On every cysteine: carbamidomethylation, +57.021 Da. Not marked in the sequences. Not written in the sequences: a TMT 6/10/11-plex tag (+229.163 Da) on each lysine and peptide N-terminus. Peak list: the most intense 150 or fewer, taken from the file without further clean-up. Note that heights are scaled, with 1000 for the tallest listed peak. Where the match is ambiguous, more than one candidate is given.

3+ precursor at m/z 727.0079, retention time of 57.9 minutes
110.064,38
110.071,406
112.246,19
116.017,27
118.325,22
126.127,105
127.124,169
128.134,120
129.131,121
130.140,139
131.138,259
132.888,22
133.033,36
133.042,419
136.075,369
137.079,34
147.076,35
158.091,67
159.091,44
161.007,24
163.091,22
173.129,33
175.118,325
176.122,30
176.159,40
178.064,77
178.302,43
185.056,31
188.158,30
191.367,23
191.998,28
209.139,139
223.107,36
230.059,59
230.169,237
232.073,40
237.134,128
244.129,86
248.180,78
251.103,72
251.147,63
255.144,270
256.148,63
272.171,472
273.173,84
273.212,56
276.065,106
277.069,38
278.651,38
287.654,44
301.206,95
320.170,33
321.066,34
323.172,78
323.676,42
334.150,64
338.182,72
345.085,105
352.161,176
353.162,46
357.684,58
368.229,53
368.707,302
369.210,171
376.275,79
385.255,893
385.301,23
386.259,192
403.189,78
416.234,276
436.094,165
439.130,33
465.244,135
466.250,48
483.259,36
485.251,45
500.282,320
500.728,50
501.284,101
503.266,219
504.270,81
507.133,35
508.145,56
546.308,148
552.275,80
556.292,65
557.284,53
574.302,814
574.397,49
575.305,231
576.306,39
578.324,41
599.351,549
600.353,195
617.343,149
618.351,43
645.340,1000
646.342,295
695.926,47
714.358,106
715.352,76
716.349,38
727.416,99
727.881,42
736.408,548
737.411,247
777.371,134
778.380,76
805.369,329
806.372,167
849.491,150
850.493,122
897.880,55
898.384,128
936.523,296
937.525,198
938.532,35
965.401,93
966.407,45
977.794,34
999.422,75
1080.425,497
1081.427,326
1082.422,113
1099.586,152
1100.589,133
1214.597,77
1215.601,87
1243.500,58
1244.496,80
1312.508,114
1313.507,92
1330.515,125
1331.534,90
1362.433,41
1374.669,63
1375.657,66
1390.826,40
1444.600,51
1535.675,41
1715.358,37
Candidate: ADSAACCDYSLHVDIPR (0.99)
Modifications: only the fixed ones; Chemical formula: C88[13C]4H144N25[15N]O31S2; Calculated mass: 2178.0037 Da; Cleavages seen: 16 of 16; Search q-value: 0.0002; Taxon: Mus musculus; Precursor neutral mass: 2178.002 Da
Fragment ions:
immonium H: 110.071
tag reporter: 126.127
tag reporter: 127.124
tag reporter: 128.134
tag reporter: 129.131
tag reporter: 130.140
tag reporter: 131.138
immonium C(cam): 133.042
immonium Y: 136.075
immonium Y+i: 137.079
y1-NH3: 158.091
y1: 175.118
y1+i: 176.122
internal HV-CO: 209.139
internal YS-CO: 223.107
cleaved tag: 230.169
internal AC: 232.073
internal HV: 237.134
internal YS: 251.103
y2-NH3: 255.144
y2-NH3+i: 256.148
y2: 272.171
y2+i: 273.173
a1: 273.212
internal CD: 276.065
internal CD+i: 277.069
b1: 301.206
internal SLH-H2O: 320.170
internal CC: 321.066
internal SLH: 338.182
internal HVD: 352.161
internal HVD+i: 353.162
y3-NH3: 368.229
y6²⁺: 368.707
y6²⁺+i: 369.210
y3: 385.255
y3+i: 386.259
b2: 416.234
internal CCD: 436.094
internal CDY: 439.130
internal LHVD: 465.244
internal LHVD+i: 466.250
y4-NH3: 483.259
b3-H2O: 485.251
y4: 500.282
y4+i: 501.284
b3: 503.266
b3+i: 504.270
internal ACCD: 507.133
a4: 546.308
b4-H2O: 556.292
b4: 574.302
b4+i: 575.305
b4+2i: 576.306
y5: 599.351
y5+i: 600.353
a5: 617.343
a5+i: 618.351
b5: 645.340
b5+i: 646.342
y6: 736.408
y6+i: 737.411
a6: 777.371
a6+i: 778.380
b6: 805.369
b6+i: 806.372
y7: 849.491
y7+i: 850.493
b14²⁺: 897.880
y8: 936.523
y8+i: 937.525
y8+2i: 938.532
b7: 965.401
b7+i: 966.407
b8: 1080.425
b8+i: 1081.427
b8+2i: 1082.422
y9: 1099.586
y9+i: 1100.589
b9: 1243.500
b9+i: 1244.496
b10-H2O: 1312.508
b10-H2O+i: 1313.507
b10: 1330.515

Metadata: The study's record names Homo sapiens and Mus musculus. Experimental condition: method: TMT isobaric labelling, high pH reversed-phase fractionation, nanoLC-MS/MS DDA; fraction: fraction 7. Proteins were digested with trypsin. Precursors were fragmented using HCD.